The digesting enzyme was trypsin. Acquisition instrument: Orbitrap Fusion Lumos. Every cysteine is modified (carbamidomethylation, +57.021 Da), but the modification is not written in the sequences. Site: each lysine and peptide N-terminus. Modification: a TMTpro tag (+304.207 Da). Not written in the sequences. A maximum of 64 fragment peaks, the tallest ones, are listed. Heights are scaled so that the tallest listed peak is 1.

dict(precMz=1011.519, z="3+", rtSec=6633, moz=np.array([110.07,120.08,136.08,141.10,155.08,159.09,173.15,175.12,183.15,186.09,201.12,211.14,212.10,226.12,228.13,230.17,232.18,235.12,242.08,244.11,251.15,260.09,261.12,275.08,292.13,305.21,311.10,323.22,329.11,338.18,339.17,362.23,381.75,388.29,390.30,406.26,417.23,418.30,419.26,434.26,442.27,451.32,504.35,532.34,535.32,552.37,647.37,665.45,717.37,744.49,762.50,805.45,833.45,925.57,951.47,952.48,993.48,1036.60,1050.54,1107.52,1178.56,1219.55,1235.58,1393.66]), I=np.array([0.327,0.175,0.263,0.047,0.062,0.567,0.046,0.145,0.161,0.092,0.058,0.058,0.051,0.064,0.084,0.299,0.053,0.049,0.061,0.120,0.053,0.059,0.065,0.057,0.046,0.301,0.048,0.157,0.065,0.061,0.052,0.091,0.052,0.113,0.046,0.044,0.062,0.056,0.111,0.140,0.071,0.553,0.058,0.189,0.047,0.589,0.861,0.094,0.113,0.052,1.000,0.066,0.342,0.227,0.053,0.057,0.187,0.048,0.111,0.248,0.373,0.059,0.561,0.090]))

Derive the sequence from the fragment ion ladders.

Given a precursor m/z of 1011.519 and a charge of 3+, the neutral mass equals 3031.535 Da.

The y series goes from the C-terminus, and its starting value is water plus a proton (19.018):
y1 451.32: +432.30 = K(+304.21)
y2 552.37: +101.05 = T
y3 665.45: +113.08 = L/I
y4 762.50: +97.05 = P
y5 925.57: +163.07 = Y
Beyond the last y ion, up to the whole peptide (MH+): 2106.97 = residues not identified by this step

From a start of one proton (1.007), the b ions read from the N-terminal end:
b1 362.23: +361.22 = G with the terminal +304.21
b2 419.26: +57.03 = G
b3 532.34: +113.08 = L/I
b4 647.37: +115.03 = D
b5 833.45: +186.08 = W
b6 993.48: +160.03 = C(+57.02)
b7 1107.52: +114.04 = N
b8 1178.56: +71.04 = A
b9 1235.58: +57.02 = G

The complement of y 925.57 lies 872.40 from b 1235.58: residues not identified by this step

The steps fix GGLDWCNAG[gap 872.40]YPLTK, where a mass stands for residues that they leave open. Each L may be isoleucine.

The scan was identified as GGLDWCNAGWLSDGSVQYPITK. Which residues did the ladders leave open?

872.40 Da is WLSDGSVQ, whose residues add up to 872.403.
The peptide's calculated mass is 3031.536 Da.

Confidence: very strong, 99%
Interpreted peaks: 451.32 [y1] | 552.37 [y2] | 665.45 [y3] | 762.50 [y4] | 381.75 [y4 2+] | 925.57 [y5] | 362.23 [b1] | 419.26 [b2] | 532.34 [b3] | 647.37 [b4] | 833.45 [b5] | 993.48 [b6] | 1107.52 [b7] | 1178.56 [b8] | 1235.58 [b9] | 744.49 [y4-H2O] | 1036.60 [y6-NH3] | 504.35 [a3] | 805.45 [a5] | 183.15 [internal PI-CO] | 186.09 [internal NA] | 201.12 [internal LS] | 211.14 [internal PI] | 228.13 [internal VQ] | 242.08 [internal SDG-H2O] | 244.11 [internal GW] | 260.09 [internal SDG] | 261.12 [internal YP] | 275.08 [internal CN] | 292.13 [internal QY] | 136.08 [imm. Y] | 159.09 [imm. W] | 305.21 [cleaved tag]